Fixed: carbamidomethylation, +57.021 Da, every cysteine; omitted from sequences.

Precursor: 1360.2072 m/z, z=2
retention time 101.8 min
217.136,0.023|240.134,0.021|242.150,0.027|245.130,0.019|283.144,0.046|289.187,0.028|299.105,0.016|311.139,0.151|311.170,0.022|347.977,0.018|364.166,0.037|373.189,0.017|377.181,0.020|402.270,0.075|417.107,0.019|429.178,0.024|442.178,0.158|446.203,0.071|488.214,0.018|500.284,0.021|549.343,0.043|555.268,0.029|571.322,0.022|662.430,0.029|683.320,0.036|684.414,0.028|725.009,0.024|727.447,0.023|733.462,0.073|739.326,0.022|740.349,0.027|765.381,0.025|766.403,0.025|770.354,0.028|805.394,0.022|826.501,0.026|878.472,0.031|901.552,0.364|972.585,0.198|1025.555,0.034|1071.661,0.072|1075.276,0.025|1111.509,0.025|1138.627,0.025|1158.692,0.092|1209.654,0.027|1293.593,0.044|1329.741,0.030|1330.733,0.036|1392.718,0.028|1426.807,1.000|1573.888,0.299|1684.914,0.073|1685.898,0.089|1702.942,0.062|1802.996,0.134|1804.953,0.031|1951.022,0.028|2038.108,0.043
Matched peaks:
mz,ion
1426.807,y15
901.552,y9
1573.888,y16
972.585,y10
442.178,b3
311.139,b2
1802.996,y18
1158.692,y12
402.270,y4
733.462,y7
1684.914,y17-17
1071.661,y11
283.144,a2
1293.593,b10
549.343,y5
683.320,b5
1329.741,y14
662.430,y6
555.268,b4
289.187,y3
770.354,b6
242.150,internal-IQ
217.136,internal-MI-28
311.170,internal-APAA
500.284,internal-PAALF
240.134,internal-APA
377.181,internal-FTQ
245.130,internal-MI
373.189,internal-MIQ
Suggested sequence: FYMIQSFTQFPGNSVAPAALFLAAK
Chance of being right: 0.99
Precursor mass error: +4.4 ppm
From protein: Cyclin-T1 (CCNT1, O60563)
Residues: 69-93
Species: Homo sapiens
Observed mass: 2718.400 Da
Residues the ladder does not order: F1-Y2, T8-Q9, G12-N13, P17-A18, A23-K25

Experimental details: Organism(s): Homo sapiens. Conditions of this sample: strain: U2OS; treatment: hydroxyurea; time: 2 h; extract: His10-SUMO-2 conjugate purification (denaturing). Digestion: trypsin. The fragmentation method was HCD.